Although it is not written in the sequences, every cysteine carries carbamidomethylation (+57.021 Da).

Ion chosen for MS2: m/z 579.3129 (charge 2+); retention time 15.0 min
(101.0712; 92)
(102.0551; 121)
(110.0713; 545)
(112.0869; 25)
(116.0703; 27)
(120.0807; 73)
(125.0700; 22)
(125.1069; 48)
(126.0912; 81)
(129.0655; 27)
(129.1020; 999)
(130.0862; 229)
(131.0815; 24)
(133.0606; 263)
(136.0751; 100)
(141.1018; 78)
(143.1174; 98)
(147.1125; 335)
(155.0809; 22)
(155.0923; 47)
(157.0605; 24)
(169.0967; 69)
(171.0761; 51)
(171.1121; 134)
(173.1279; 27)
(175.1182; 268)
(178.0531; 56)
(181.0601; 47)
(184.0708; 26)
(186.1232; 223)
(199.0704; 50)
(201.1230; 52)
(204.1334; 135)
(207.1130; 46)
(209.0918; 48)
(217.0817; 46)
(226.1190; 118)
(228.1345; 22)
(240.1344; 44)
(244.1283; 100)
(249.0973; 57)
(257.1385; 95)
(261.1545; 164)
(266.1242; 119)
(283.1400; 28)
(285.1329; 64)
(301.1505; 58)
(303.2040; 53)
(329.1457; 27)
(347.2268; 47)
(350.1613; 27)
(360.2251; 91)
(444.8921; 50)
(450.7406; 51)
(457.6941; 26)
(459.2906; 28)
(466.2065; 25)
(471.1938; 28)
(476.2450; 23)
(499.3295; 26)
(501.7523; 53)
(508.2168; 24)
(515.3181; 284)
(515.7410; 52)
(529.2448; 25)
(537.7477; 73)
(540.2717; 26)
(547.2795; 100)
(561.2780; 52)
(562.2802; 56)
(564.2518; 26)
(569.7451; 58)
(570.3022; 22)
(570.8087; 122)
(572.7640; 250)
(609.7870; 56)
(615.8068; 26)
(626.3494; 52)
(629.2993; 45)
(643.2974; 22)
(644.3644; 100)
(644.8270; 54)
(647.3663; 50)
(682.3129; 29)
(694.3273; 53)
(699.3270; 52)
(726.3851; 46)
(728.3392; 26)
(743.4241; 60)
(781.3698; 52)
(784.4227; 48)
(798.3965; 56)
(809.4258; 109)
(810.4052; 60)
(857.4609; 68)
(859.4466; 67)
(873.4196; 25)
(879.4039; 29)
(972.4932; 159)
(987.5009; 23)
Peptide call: GKDNVEPASLK
Conf.: 99%
Calculated mass: 1156.6088 Da
Mass error: +2.1 ppm
Intensity explained: 34%
Bonds covered: 7 of 10
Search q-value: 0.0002
Measured neutral mass: 1156.611 Da
Order not fixed by the main ion series: G1-K2, P7-A8, S9-L10
Fragment matches:
102.06,imm(E)
129.10,y(1)-H2O
130.09,y(1)-NH3
147.11,y(1)
169.10,b(2)-NH3
186.12,b(2)
283.14,b(3)-H2O
301.15,b(3)
329.15,DNV internal
347.23,y(3)
515.32,y(5)
570.30,p-H2O(2+)
626.35,y(6)-H2O
643.30,b(6)
644.36,y(6)
743.42,y(7)
857.46,y(8)
972.49,y(9)

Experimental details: The sample comes from Nicotiana benthamiana. Conditions of this sample: material: leaf GFP affinity capture eluate; extract: GFP-Trap pull-down, in-gel trypsin digest. Digestion enzyme: trypsin. Tandem mass spectra were obtained on Q Exactive.